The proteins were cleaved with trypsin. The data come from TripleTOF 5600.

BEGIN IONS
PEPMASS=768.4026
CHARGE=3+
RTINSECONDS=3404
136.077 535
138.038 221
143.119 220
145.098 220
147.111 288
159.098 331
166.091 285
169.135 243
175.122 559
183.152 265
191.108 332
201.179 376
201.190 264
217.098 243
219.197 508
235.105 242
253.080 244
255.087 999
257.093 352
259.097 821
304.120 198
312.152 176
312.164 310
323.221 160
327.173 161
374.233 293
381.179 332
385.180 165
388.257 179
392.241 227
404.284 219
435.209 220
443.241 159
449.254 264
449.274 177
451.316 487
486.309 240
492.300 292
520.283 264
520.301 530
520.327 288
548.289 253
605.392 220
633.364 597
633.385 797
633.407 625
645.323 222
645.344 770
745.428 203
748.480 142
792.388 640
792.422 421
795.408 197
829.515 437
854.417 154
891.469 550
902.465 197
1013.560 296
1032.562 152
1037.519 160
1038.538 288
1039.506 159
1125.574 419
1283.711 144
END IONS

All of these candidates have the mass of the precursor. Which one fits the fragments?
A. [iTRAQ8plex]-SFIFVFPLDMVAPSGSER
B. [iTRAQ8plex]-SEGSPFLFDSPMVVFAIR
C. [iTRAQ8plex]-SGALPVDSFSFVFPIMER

C ([iTRAQ8plex]-SGALPVDSFSFVFPIMER).

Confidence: 0.99
Annotation:
y1 175.122
y3 435.209
y4 548.289
y5 645.344
y6 792.422
y7 891.469
y8 1038.538
y9 1125.574
b1 392.241
b2 449.274
b3 520.301
b4 633.385
b6 829.515
b8-H2O 1013.560
a3 492.300
a4 605.392